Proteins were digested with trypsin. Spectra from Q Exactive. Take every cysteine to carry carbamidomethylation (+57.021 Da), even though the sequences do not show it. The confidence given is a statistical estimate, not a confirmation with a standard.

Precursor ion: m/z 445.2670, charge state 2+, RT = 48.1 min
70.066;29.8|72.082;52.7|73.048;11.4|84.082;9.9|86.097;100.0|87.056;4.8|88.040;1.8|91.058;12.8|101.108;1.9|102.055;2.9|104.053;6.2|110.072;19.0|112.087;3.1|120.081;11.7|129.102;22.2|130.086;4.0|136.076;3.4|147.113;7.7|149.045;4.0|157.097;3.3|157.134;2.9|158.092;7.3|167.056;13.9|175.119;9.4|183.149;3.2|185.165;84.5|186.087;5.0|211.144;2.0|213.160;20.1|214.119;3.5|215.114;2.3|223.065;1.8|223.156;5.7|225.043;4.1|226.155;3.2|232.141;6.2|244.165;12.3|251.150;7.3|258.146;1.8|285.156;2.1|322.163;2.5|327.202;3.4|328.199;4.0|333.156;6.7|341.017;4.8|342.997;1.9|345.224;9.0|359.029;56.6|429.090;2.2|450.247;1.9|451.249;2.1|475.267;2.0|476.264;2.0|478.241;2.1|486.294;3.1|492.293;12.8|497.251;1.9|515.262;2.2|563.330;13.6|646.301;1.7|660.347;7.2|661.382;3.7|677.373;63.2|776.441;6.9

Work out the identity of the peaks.
175.12 y(1) +R | 232.14 y(2) +G | 345.22 y(3) +L | 492.29 y(4) +F | 563.33 y(5) +A | 677.37 y(6) +N | 776.44 y(7) +V | 213.16 b(2) +LV | 327.20 b(3) +N | 158.09 y(1)-17 | 215.11 y(2)-17 | 328.20 y(3)-17 | 475.27 y(4)-17 | 660.35 y(6)-17 | 185.17 a(2) | 186.09 int. NA | 214.12 int. VN | 285.16 int. VNA | 333.16 int. NAF | 72.08 immonium V | 86.10 immonium L/I | 87.06 immonium N | 112.09 immonium R-17 | 120.08 immonium F

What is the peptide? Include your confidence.
#1 LVNAFLGR (very high)